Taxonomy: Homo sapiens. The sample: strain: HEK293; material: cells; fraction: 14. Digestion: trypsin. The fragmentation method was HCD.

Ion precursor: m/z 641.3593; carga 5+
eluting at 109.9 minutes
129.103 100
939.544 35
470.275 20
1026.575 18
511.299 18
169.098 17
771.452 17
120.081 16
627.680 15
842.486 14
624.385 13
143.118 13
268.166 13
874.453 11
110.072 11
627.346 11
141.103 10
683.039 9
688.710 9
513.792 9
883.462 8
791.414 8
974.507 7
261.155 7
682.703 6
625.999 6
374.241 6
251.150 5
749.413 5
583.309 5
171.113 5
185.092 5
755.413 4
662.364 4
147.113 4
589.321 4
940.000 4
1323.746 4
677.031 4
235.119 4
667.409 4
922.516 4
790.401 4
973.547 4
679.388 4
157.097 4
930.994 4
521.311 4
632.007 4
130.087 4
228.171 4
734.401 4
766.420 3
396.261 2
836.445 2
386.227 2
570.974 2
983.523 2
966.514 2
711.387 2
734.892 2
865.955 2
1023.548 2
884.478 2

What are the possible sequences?
AVKPAVLGTPHSLPHLM[+15.9949]NPSISPAFLHLNK
Estimated confidence: 99%

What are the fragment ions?
immonium H at 110.072, immonium F at 120.081, y_1-18 at 129.103, y_1-17 at 130.087, b_3-18^2 at 141.103, a_2 at 143.118, y_1 at 147.113, internal PS-28 at 157.097, internal PA at 169.098, b_2 at 171.113, internal PS at 185.092, internal VK at 228.171, internal PH at 235.119, internal HL at 251.150, y_2 at 261.155, internal PAV at 268.166, y_3 at 374.241, y_6^2 at 386.227, b_4 at 396.261, y_8^2 at 470.275, y_4 at 511.299, y_9^2 at 513.792, y_5 at 624.385, b_18^3 at 627.346, b_18^3 M+1 at 627.680, b_20^3 at 688.710, y_19^3 at 711.387, b_22^3 at 755.413, y_6 at 771.452, y_7 at 842.486, y_8-17 at 922.516, y_8 at 939.544, y_17^2 at 966.514, b_20-18^2 at 1023.548, y_9 at 1026.575, y_12 at 1323.746

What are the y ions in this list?
y1, y2, y3, y4, y5, y6, y7, y8, y9, y12, y17 and y19.

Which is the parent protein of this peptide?
Ribonucleoprotein PTB-binding 2 (RAVER2, Q9HCJ3), residues 365 to 394.

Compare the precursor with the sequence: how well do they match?
theoretical_mz=641.3570; error=+3.6 ppm.